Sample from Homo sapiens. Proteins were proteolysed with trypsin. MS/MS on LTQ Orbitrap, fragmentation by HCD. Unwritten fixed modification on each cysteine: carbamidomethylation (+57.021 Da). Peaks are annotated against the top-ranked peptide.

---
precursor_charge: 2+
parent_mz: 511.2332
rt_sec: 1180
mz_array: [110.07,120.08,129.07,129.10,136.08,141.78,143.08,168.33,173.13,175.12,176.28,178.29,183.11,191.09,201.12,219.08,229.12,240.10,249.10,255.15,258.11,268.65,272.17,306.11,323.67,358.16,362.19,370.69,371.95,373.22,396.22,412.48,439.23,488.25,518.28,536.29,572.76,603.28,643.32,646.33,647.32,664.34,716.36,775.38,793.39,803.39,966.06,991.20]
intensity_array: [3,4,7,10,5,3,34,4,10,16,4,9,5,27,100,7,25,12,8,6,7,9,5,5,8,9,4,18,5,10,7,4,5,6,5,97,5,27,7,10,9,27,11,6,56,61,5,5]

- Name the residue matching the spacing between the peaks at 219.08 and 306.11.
  With a residue mass of 87.03, serine (S) matches the gap of 87.03.

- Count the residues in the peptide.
  Number of residues: 9.

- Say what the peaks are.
  y7 803.39 | a2 191.09 | y5 603.28 | y1 175.12 | y6 716.36 | y3 373.22 | b2 219.08 | y4 488.25 | y2-NH3 255.15 | b3 306.11 | y2 272.17

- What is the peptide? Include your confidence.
  SMSIDDTPR, almost certain

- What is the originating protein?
  Dedicator of cytokinesis protein 7 (DOCK7, Q96N67), residues 180 to 188.

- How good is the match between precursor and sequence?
  -2.7 ppm, based on a calculated m/z of 511.2346.